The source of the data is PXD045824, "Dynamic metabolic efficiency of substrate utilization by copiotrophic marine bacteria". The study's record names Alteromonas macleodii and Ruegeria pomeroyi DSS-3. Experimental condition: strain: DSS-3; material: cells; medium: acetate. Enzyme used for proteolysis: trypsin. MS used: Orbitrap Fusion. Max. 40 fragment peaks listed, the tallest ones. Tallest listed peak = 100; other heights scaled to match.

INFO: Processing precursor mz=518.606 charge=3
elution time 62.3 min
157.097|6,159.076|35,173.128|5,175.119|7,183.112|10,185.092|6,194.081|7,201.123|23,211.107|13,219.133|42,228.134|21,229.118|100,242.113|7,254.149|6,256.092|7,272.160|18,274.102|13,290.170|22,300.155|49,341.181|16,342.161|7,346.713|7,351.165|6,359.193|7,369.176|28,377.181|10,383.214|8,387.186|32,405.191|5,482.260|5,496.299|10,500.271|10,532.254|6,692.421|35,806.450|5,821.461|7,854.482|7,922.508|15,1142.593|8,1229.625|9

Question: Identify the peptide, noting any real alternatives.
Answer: VQPSGYTEPVLHAR
Assignment confidence: 0.99

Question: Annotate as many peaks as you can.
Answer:
175.119  y1
211.107  b2-NH3
228.134  b2
242.113  int. PSG
346.713  y6++
383.214  y3
496.299  y4
692.421  y6
821.461  y7
922.508  y8
1142.593  y10
1229.625  y11

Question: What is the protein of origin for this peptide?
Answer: Malate synthase G (glcB, Q5LPK9, Ruegeria pomeroyi), residues 692 to 705.

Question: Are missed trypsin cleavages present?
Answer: Count: 0.

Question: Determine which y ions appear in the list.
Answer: y1, y3, y4, y6, y7, y8, y10 and y11.